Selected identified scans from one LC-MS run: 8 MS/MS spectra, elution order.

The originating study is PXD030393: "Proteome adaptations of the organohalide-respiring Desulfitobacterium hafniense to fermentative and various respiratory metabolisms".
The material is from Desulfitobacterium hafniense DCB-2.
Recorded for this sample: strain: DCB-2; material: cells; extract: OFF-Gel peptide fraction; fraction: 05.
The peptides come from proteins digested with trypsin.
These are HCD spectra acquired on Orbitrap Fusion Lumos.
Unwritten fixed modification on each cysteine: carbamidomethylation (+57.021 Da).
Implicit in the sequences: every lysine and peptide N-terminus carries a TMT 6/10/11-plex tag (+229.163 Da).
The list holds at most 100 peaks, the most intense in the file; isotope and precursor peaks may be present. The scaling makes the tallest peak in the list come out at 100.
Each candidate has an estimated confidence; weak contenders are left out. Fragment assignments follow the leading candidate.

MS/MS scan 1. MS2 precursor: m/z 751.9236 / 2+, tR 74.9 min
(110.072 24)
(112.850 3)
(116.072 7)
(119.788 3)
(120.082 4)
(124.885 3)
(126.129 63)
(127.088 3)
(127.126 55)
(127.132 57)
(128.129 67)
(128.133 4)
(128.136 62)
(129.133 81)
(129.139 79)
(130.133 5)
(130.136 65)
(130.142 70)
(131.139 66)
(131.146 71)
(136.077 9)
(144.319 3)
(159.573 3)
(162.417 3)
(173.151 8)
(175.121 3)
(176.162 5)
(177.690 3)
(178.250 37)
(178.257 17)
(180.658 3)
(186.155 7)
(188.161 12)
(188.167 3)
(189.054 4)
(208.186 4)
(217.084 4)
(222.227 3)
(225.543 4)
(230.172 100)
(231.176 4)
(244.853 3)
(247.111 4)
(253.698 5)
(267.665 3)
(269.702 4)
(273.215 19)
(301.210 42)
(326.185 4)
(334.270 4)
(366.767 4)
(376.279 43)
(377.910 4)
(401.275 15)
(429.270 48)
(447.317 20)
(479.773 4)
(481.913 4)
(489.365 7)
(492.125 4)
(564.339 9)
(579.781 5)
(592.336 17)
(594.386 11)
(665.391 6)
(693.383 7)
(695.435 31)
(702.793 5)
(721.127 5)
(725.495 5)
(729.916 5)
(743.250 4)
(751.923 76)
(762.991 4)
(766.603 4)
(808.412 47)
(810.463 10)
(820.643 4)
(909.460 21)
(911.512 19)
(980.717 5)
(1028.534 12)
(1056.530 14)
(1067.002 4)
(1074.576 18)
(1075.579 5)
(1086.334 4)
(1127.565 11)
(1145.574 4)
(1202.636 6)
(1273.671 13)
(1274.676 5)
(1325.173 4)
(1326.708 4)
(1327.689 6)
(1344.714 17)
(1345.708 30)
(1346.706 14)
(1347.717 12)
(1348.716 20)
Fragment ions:
m/z 376.279: y1
m/z 447.317: y2
m/z 594.386: y3
m/z 695.435: y4
m/z 810.463: y5
m/z 911.512: y6
m/z 1074.576: y7
m/z 1202.636: y8
m/z 301.210: b1
m/z 429.270: b2
m/z 592.336: b3
m/z 693.383: b4
m/z 808.412: b5
m/z 909.460: b6
m/z 1056.530: b7
m/z 1127.565: b8
m/z 273.215: a1
m/z 401.275: a2
m/z 564.339: a3
m/z 665.391: a4
m/z 1028.534: a7
m/z 751.923: prec^2
m/z 217.084: int(TD)
m/z 120.082: immonium F
m/z 136.077: immonium Y
m/z 230.172: cleaved tag
m/z 126.129: tag reporter
m/z 127.126: tag reporter
m/z 127.132: tag reporter
m/z 128.129: tag reporter
m/z 128.133: tag reporter
m/z 128.136: tag reporter
m/z 129.133: tag reporter
m/z 129.139: tag reporter
m/z 130.133: tag reporter
m/z 130.136: tag reporter
m/z 130.142: tag reporter
m/z 131.139: tag reporter
m/z 131.146: tag reporter
m/z 231.176: cleaved tag+i
m/z 1075.579: y7+i
Peptide: AQYTDTFAK, very high

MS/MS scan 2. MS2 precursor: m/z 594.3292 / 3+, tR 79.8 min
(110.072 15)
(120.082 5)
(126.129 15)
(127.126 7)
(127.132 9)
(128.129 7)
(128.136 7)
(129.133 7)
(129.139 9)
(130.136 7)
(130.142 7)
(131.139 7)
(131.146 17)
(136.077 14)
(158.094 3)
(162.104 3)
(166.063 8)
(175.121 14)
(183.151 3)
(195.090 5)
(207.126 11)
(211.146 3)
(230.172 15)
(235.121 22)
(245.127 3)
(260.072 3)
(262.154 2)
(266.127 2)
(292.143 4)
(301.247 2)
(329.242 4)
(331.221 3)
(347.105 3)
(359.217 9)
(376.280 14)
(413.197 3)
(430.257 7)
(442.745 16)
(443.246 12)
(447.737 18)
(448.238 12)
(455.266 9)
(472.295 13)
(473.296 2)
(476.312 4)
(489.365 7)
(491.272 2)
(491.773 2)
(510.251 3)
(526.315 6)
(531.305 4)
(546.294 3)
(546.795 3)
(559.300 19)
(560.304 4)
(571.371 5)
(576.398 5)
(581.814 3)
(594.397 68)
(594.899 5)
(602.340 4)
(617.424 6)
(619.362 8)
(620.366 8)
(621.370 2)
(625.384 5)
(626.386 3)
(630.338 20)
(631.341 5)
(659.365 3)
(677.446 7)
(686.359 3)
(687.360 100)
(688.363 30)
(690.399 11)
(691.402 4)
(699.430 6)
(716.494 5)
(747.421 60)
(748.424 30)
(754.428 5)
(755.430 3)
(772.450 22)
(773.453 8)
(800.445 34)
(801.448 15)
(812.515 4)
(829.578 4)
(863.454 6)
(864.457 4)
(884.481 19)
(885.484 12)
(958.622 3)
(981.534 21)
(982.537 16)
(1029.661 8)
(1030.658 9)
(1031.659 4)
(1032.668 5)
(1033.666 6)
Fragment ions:
m/z 175.121: y1
m/z 262.154: y2
m/z 472.295: y4
m/z 619.362: y5
m/z 690.399: y6
m/z 747.421: y7
m/z 884.481: y8
m/z 442.745: y8^2
m/z 981.534: y9
m/z 491.272: y9^2
m/z 430.257: b2
m/z 559.300: b3
m/z 630.338: b4
m/z 687.360: b5
m/z 800.445: b6
m/z 546.294: b9^2
m/z 581.814: b10^2
m/z 158.094: y1-NH3
m/z 245.127: y2-NH3
m/z 455.266: y4-NH3
m/z 602.340: y5-NH3
m/z 531.305: a3
m/z 659.365: a5
m/z 772.450: a6
m/z 183.151: int(IP-CO)
m/z 195.090: int(HG)
m/z 207.126: int(PH-CO)
m/z 211.146: int(IP)
m/z 235.121: int(PH)
m/z 266.127: int(HGA)
m/z 292.143: int(PHG)
m/z 413.197: int(HGAF)
m/z 510.251: int(PHGAF)
m/z 110.072: immonium H
m/z 120.082: immonium F
m/z 230.172: cleaved tag
m/z 126.129: tag reporter
m/z 127.126: tag reporter
m/z 127.132: tag reporter
m/z 128.129: tag reporter
m/z 128.136: tag reporter
m/z 129.133: tag reporter
m/z 129.139: tag reporter
m/z 130.136: tag reporter
m/z 130.142: tag reporter
m/z 131.139: tag reporter
m/z 131.146: tag reporter
m/z 443.246: y8^2+i
m/z 473.296: y4+i
m/z 491.773: y9^2+i
m/z 546.795: b9^2+i
m/z 560.304: b3+i
m/z 631.341: b4+i
m/z 688.363: b5+i
m/z 691.402: y6+i
m/z 748.424: y7+i
m/z 773.453: a6+i
m/z 801.448: b6+i
m/z 885.484: y8+i
m/z 982.537: y9+i
Peptide: AEEAGIPHGAFPLSR, very high

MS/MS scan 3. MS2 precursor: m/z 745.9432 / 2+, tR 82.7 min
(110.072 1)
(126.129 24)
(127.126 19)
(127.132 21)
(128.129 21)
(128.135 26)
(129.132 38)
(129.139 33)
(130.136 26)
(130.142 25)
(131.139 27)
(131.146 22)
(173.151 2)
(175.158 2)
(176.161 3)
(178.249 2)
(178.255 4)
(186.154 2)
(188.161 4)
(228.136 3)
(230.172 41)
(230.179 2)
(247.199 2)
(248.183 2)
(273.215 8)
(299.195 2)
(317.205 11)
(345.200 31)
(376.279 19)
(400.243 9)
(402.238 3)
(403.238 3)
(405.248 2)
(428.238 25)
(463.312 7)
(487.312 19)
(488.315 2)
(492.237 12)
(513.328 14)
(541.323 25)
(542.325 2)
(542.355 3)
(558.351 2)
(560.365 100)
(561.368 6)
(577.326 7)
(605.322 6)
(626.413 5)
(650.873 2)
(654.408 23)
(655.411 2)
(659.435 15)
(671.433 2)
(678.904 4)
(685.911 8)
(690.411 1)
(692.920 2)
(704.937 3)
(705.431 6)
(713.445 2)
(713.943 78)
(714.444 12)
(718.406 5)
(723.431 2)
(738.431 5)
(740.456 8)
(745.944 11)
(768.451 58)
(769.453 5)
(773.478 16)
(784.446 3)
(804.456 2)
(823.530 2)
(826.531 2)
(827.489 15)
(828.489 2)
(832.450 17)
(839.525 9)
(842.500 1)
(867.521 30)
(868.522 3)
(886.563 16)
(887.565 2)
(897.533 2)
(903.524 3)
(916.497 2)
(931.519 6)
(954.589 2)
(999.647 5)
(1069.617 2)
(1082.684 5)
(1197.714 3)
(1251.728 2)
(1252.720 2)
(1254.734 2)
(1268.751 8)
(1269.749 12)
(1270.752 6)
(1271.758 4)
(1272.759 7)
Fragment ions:
m/z 376.279: y1
m/z 463.312: y2
m/z 560.365: y3
m/z 659.435: y4
m/z 773.478: y5
m/z 886.563: y6
m/z 999.647: y7
m/z 345.200: b1
m/z 492.237: b2
m/z 605.322: b3
m/z 718.406: b4
m/z 832.450: b5
m/z 931.519: b6
m/z 542.355: y3-H2O
m/z 1082.684: y8-CH4SO
m/z 428.238: b2-CH4SO
m/z 541.323: b3-CH4SO
m/z 654.408: b4-CH4SO
m/z 768.451: b5-CH4SO
m/z 867.521: b6-CH4SO
m/z 317.205: a1
m/z 577.326: a3
m/z 690.411: a4
m/z 804.456: a5
m/z 903.524: a6
m/z 713.943: prec-CH4SO^2
m/z 745.944: prec^2
m/z 230.172: cleaved tag
m/z 126.129: tag reporter
m/z 127.126: tag reporter
m/z 127.132: tag reporter
m/z 128.129: tag reporter
m/z 128.135: tag reporter
m/z 129.132: tag reporter
m/z 129.139: tag reporter
m/z 130.136: tag reporter
m/z 130.142: tag reporter
m/z 131.139: tag reporter
m/z 131.146: tag reporter
m/z 542.325: b3-CH4SO+i
m/z 561.368: y3+i
m/z 655.411: b4-CH4SO+i
m/z 714.444: prec-CH4SO^2+i
m/z 769.453: b5-CH4SO+i
m/z 868.522: b6-CH4SO+i
m/z 887.565: y6+i
Peptide: DM(ox)ILNVPSK, very high

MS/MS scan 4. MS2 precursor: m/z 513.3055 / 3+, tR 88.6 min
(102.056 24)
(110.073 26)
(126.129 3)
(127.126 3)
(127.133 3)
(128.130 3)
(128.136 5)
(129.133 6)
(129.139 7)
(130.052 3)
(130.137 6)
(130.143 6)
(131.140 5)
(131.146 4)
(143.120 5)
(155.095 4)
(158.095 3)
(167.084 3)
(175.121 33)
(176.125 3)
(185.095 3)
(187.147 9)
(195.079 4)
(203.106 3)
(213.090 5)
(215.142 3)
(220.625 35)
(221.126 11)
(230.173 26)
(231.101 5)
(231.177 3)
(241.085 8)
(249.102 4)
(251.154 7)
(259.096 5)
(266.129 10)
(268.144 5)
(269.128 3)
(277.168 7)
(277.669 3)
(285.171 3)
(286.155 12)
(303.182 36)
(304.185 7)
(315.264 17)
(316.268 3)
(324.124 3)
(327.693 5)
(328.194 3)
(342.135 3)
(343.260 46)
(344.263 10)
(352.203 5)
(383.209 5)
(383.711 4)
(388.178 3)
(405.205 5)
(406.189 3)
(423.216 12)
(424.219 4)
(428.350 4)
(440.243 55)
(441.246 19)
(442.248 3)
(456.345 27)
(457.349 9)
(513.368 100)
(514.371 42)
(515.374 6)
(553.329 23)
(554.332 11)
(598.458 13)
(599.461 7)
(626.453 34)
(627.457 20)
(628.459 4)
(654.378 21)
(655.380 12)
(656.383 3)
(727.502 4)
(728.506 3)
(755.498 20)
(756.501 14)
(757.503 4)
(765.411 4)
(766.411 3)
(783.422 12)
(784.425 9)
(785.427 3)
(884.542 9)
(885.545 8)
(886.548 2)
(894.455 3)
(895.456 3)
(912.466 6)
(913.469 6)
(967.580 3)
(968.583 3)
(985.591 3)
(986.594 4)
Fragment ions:
m/z 175.121: y1
m/z 303.182: y2
m/z 440.243: y3
m/z 220.625: y3^2
m/z 553.329: y4
m/z 277.168: y4^2
m/z 654.378: y5
m/z 327.693: y5^2
m/z 783.422: y6
m/z 912.466: y7
m/z 343.260: b1
m/z 456.345: b2
m/z 626.453: b4
m/z 755.498: b5
m/z 884.542: b6
m/z 985.591: b7
m/z 158.095: y1-NH3
m/z 285.171: y2-H2O
m/z 286.155: y2-NH3
m/z 423.216: y3-NH3
m/z 765.411: y6-H2O
m/z 383.209: y6-H2O^2
m/z 894.455: y7-H2O
m/z 967.580: b7-H2O
m/z 315.264: a1
m/z 428.350: a2
m/z 598.458: a4
m/z 727.502: a5
m/z 187.147: int(TL-CO)
m/z 203.106: int(ET-CO)
m/z 213.090: int(ET-H2O)
m/z 215.142: int(TL)
m/z 231.101: int(ET)
m/z 241.085: int(EE-H2O)
m/z 251.154: int(LH)
m/z 259.096: int(EE)
m/z 266.129: int(HQ)
m/z 352.203: int(TLH)
m/z 102.056: immonium E
m/z 110.073: immonium H
m/z 230.173: cleaved tag
m/z 126.129: tag reporter
m/z 127.126: tag reporter
m/z 127.133: tag reporter
m/z 128.130: tag reporter
m/z 128.136: tag reporter
m/z 129.133: tag reporter
m/z 129.139: tag reporter
m/z 130.137: tag reporter
m/z 130.143: tag reporter
m/z 131.140: tag reporter
m/z 131.146: tag reporter
m/z 176.125: y1+i
m/z 221.126: y3^2+i
m/z 231.177: cleaved tag+i
m/z 277.669: y4^2+i
m/z 304.185: y2+i
m/z 316.268: a1+i
m/z 328.194: y5^2+i
m/z 344.263: b1+i
m/z 383.711: y6-H2O^2+i
m/z 424.219: y3-NH3+i
m/z 441.246: y3+i
m/z 442.248: y3+2i
m/z 457.349: b2+i
m/z 554.332: y4+i
m/z 599.461: a4+i
m/z 627.457: b4+i
m/z 628.459: b4+2i
m/z 655.380: y5+i
m/z 656.383: y5+2i
m/z 728.506: a5+i
m/z 756.501: b5+i
m/z 757.503: b5+2i
m/z 766.411: y6-H2O+i
m/z 784.425: y6+i
m/z 785.427: y6+2i
m/z 885.545: b6+i
m/z 886.548: b6+2i
m/z 895.456: y7-H2O+i
m/z 913.469: y7+i
m/z 968.583: b7-H2O+i
m/z 986.594: b7+i
Peptide: LLGLEETLHQR, very high

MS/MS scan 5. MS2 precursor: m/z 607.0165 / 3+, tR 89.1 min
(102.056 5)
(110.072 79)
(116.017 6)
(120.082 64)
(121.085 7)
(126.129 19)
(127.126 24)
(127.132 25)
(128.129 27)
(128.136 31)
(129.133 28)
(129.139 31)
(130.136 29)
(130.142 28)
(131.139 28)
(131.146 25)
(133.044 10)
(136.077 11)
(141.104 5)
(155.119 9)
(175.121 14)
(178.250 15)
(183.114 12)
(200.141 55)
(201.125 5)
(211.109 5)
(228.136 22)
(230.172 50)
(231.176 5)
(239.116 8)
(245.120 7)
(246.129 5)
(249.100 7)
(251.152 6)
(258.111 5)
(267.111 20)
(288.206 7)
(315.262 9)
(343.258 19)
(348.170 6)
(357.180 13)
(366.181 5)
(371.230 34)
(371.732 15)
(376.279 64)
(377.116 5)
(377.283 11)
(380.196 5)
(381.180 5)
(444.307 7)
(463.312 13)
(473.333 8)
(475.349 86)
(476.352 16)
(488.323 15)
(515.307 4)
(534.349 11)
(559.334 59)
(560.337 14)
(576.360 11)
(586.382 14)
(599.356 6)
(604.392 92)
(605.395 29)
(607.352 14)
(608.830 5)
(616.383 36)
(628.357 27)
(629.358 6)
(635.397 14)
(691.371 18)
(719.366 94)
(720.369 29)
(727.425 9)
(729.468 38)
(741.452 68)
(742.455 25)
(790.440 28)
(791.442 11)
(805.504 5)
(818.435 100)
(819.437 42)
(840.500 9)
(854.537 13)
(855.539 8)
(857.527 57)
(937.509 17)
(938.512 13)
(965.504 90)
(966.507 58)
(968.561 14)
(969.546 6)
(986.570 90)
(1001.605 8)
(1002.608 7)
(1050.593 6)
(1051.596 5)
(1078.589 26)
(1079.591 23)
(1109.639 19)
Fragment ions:
m/z 376.279: y1
m/z 475.349: y2
m/z 604.392: y3
m/z 741.452: y4
m/z 371.230: y4^2
m/z 854.537: y5
m/z 1001.605: y6
m/z 343.258: b1
m/z 444.307: b2
m/z 559.334: b3
m/z 719.366: b4
m/z 818.435: b5
m/z 965.504: b6
m/z 1078.589: b7
m/z 586.382: y3-H2O
m/z 315.262: a1
m/z 691.371: a4
m/z 790.440: a5
m/z 937.509: a6
m/z 1050.593: a7
m/z 239.116: int(HE-CO)
m/z 249.100: int(HE-H2O)
m/z 251.152: int(IH)
m/z 267.111: int(HE)
m/z 348.170: int(HEV-H2O)
m/z 366.181: int(HEV)
m/z 377.116: int(TDC)
m/z 380.196: int(IHE)
m/z 102.056: immonium E
m/z 110.072: immonium H
m/z 120.082: immonium F
m/z 133.044: immonium C(cam)
m/z 230.172: cleaved tag
m/z 126.129: tag reporter
m/z 127.126: tag reporter
m/z 127.132: tag reporter
m/z 128.129: tag reporter
m/z 128.136: tag reporter
m/z 129.133: tag reporter
m/z 129.139: tag reporter
m/z 130.136: tag reporter
m/z 130.142: tag reporter
m/z 131.139: tag reporter
m/z 131.146: tag reporter
m/z 121.085: immonium F+i
m/z 231.176: cleaved tag+i
m/z 371.732: y4^2+i
m/z 377.283: y1+i
m/z 476.352: y2+i
m/z 560.337: b3+i
m/z 605.395: y3+i
m/z 720.369: b4+i
m/z 742.455: y4+i
m/z 791.442: a5+i
m/z 819.437: b5+i
m/z 855.539: y5+i
m/z 938.512: a6+i
m/z 966.507: b6+i
m/z 1002.608: y6+i
m/z 1051.596: a7+i
m/z 1079.591: b7+i
Peptide: ITDCVFIHEVK, very high

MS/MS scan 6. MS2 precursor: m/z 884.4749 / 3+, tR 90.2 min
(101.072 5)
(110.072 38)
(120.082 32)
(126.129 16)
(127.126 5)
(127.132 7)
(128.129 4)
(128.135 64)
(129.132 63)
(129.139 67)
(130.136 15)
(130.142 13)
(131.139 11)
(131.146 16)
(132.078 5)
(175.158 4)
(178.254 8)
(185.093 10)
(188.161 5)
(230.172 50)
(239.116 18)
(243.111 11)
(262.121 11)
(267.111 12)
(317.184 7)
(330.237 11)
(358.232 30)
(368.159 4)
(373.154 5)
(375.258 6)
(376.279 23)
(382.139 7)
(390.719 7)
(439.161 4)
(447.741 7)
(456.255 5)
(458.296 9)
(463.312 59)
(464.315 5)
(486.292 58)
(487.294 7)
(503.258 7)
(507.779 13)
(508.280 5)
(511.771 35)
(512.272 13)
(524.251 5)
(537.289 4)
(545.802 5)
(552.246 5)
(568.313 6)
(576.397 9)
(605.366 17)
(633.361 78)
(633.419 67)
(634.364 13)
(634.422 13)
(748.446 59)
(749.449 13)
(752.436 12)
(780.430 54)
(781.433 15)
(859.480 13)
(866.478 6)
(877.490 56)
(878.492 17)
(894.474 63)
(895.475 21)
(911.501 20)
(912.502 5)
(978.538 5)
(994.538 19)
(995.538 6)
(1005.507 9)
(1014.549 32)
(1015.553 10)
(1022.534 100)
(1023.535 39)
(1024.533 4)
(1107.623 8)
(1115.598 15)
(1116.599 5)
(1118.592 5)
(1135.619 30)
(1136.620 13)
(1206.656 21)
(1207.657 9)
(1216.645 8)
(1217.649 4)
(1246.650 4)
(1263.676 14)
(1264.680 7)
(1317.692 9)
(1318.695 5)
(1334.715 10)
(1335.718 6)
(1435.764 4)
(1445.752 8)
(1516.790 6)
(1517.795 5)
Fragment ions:
m/z 376.279: y1
m/z 463.312: y2
m/z 576.397: y3
m/z 633.419: y4
m/z 748.446: y5
m/z 877.490: y6
m/z 1014.549: y7
m/z 507.779: y7^2
m/z 1115.598: y8
m/z 1216.645: y9
m/z 1317.692: y10
m/z 1445.752: y12
m/z 1516.790: y13
m/z 358.232: b1
m/z 486.292: b2
m/z 633.361: b3
m/z 780.430: b4
m/z 894.474: b5
m/z 1022.534: b6
m/z 1135.619: b7
m/z 1206.656: b8
m/z 1263.676: b9
m/z 1334.715: b10
m/z 1435.764: b11
m/z 859.480: y6-H2O
m/z 1005.507: b6-NH3
m/z 1118.592: b7-NH3
m/z 1246.650: b9-NH3
m/z 330.237: a1
m/z 458.296: a2
m/z 605.366: a3
m/z 752.436: a4
m/z 866.478: a5
m/z 994.538: a6
m/z 1107.623: a7
m/z 239.116: int(TH)
m/z 243.111: int(NQ)
m/z 262.121: int(FN)
m/z 267.111: int(HE)
m/z 368.159: int(THE)
m/z 382.139: int(HED)
m/z 439.161: int(HEDG)
m/z 101.072: immonium Q
m/z 110.072: immonium H
m/z 120.082: immonium F
m/z 230.172: cleaved tag
m/z 126.129: tag reporter
m/z 127.126: tag reporter
m/z 127.132: tag reporter
m/z 128.129: tag reporter
m/z 128.135: tag reporter
m/z 129.132: tag reporter
m/z 129.139: tag reporter
m/z 130.136: tag reporter
m/z 130.142: tag reporter
m/z 131.139: tag reporter
m/z 131.146: tag reporter
m/z 464.315: y2+i
m/z 487.294: b2+i
m/z 508.280: y7^2+i
m/z 634.364: b3+i
m/z 634.422: y4+i
m/z 749.449: y5+i
m/z 781.433: b4+i
m/z 878.492: y6+i
m/z 895.475: b5+i
m/z 995.538: a6+i
m/z 1015.553: y7+i
m/z 1023.535: b6+i
m/z 1024.533: b6+2i
m/z 1116.599: y8+i
m/z 1136.620: b7+i
m/z 1207.657: b8+i
m/z 1217.649: y9+i
m/z 1264.680: b9+i
m/z 1318.695: y10+i
m/z 1335.718: b10+i
m/z 1517.795: y13+i
Peptide: QQFFNQIAGATTTHEDGISK, very high

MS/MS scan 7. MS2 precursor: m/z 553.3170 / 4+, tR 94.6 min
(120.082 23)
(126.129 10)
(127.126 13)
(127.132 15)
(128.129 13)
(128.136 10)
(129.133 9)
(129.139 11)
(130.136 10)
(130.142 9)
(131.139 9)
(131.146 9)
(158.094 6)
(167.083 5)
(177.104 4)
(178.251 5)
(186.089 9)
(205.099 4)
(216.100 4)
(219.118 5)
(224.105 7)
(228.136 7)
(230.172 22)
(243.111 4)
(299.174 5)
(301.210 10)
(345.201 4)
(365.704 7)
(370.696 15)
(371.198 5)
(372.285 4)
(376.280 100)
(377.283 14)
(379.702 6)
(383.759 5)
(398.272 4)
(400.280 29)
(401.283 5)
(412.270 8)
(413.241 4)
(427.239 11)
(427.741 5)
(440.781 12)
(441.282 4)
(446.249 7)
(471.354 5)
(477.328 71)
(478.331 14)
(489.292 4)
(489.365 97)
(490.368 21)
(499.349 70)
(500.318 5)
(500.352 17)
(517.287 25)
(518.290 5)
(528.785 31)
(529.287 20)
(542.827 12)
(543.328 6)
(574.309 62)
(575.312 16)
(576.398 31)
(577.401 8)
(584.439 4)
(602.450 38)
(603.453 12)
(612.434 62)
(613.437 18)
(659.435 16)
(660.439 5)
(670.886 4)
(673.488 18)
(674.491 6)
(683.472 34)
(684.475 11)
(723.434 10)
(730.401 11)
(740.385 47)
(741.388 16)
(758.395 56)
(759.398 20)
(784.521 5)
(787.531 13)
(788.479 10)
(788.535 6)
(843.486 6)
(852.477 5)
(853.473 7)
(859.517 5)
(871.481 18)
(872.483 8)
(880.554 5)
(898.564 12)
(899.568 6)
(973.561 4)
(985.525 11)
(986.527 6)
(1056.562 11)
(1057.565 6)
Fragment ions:
m/z 376.280: y1
m/z 477.328: y2
m/z 576.398: y3
m/z 723.434: y4
m/z 852.477: y5
m/z 301.210: b1
m/z 400.280: b2
m/z 499.349: b3
m/z 612.434: b4
m/z 683.472: b5
m/z 784.521: b6
m/z 898.564: b8
m/z 659.435: y4-CH4SO
m/z 788.479: y5-CH4SO
m/z 859.517: y6-CH4SO
m/z 973.561: y7-CH4SO
m/z 574.309: y9-H2O^2
m/z 880.554: b8-H2O
m/z 372.285: a2
m/z 471.354: a3
m/z 584.439: a4
m/z 158.094: int(AN-CO)
m/z 177.104: int(GF-CO)
m/z 186.089: int(AN)
m/z 205.099: int(GF)
m/z 216.100: int(TGG)
m/z 243.111: int(GAN)
m/z 120.082: immonium F
m/z 230.172: cleaved tag
m/z 126.129: tag reporter
m/z 127.126: tag reporter
m/z 127.132: tag reporter
m/z 128.129: tag reporter
m/z 128.136: tag reporter
m/z 129.133: tag reporter
m/z 129.139: tag reporter
m/z 130.136: tag reporter
m/z 130.142: tag reporter
m/z 131.139: tag reporter
m/z 131.146: tag reporter
m/z 377.283: y1+i
m/z 401.283: b2+i
m/z 478.331: y2+i
m/z 500.352: b3+i
m/z 577.401: y3+i
m/z 613.437: b4+i
m/z 660.439: y4-CH4SO+i
m/z 684.475: b5+i
m/z 899.568: b8+i
Peptide: AVVLATGGFGANAEM(ox)VTK, very high
Further peaks fit a co-eluting peptide: DTAGPSLNALIK [z=3] - b2 446.249, y2 489.365, b3 517.287, y3 602.450, y4 673.488, b6 758.395, y5 787.531, b7 871.481, b8 985.525, b9 1056.562

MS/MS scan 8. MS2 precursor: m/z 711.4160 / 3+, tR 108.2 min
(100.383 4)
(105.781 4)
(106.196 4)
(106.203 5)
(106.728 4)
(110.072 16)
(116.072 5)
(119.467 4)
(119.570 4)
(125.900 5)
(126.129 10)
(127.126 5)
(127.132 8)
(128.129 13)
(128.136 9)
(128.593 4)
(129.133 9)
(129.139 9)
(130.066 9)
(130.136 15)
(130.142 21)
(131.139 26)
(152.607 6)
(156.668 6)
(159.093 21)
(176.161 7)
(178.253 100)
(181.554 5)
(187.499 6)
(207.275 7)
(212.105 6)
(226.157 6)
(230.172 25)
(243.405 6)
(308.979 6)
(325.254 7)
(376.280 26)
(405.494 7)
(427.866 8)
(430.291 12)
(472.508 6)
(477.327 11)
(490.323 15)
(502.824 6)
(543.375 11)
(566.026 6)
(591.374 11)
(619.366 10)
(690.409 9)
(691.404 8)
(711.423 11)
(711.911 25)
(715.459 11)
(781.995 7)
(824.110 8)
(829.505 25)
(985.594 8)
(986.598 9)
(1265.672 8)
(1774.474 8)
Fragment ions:
m/z 376.280: y1
m/z 490.323: y2
m/z 619.366: y3
m/z 690.409: y4
m/z 430.291: b2
m/z 543.375: b3
m/z 715.459: b5
m/z 829.505: b6
m/z 159.093: immonium W
m/z 230.172: cleaved tag
m/z 126.129: tag reporter
m/z 127.126: tag reporter
m/z 127.132: tag reporter
m/z 128.129: tag reporter
m/z 128.136: tag reporter
m/z 129.133: tag reporter
m/z 129.139: tag reporter
m/z 130.136: tag reporter
m/z 130.142: tag reporter
m/z 131.139: tag reporter
Peptide: SIITANWSQVIAENK, very high